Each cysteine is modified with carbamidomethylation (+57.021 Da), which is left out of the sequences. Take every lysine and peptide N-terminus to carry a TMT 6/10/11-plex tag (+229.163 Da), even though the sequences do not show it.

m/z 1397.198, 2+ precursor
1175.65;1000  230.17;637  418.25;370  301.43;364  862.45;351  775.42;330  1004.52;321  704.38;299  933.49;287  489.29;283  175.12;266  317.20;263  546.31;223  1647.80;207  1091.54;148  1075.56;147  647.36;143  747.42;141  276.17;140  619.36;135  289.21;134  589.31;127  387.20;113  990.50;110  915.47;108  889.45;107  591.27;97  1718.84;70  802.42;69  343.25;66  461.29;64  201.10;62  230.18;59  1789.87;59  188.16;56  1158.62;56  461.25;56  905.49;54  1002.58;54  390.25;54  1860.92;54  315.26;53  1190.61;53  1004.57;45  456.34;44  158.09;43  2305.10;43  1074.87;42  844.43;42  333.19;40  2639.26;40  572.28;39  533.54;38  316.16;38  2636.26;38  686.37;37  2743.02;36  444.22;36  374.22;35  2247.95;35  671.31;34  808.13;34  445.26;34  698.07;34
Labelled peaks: 175.12 y1 +R, 276.17 y2 +T, 333.19 y3 +G, 461.25 y5 +GA, 589.31 y7 +GA, 802.42 y10 +GGV, 889.45 y11 +S, 990.50 y12 +T, 1091.54 y13 +T, 1190.61 y14 +V, 1647.80 y21, 1718.84 y22 +A, 1789.87 y23 +A, 1860.92 y24 +A, 2305.10 y30, 317.20 b1 +S, 418.25 b2 +T, 489.29 b3 +A, 546.31 b4 +G, 647.36 b5 +T, 704.38 b6 +G, 775.42 b7 +A, 862.45 b8 +S, 933.49 b9 +A, 1004.52 b10 +A, 1075.56 b11 +A, 158.09 y1-NH3, 316.16 y3-NH3, 387.20 y4-NH3, 444.22 y5-NH3, 572.28 y7-NH3, 686.37 b6-H2O, 844.43 b8-H2O, 915.47 b9-H2O, 289.21 a1, 390.25 a2, 461.29 a3, 619.36 a5, 747.42 a7, 905.49 a9, 230.17 cleaved tag
Sequence: STAGTGASAAAAGGGGSAAVTTSGGVGAGAGTR
ID confidence: secure
Alternative assignments: none close
Formula: C108[13C]4H190N37[15N]O45
Explained intensity: 73%
Backbone bonds with an ion: 22 of 32
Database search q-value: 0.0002
Organism: Mus musculus
Neutral mass: 2792.381 Da
Order not shown by the fragments: G13-A19, G24-V26, G27-A28, G29-A30

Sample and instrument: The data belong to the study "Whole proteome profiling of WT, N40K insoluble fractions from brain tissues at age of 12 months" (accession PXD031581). Origin (species): Mus musculus. The sample: run type: fraction series; material: hippocampus; time: 12 months of age; extract: RIPA-insoluble fraction (8 M urea, 2% SDS); tmt mix: wild type and N40K transgenic; fraction: 28. Proteolysis was carried out with trypsin. Spectra were acquired by HCD fragmentation; the instrument was Q Exactive HF.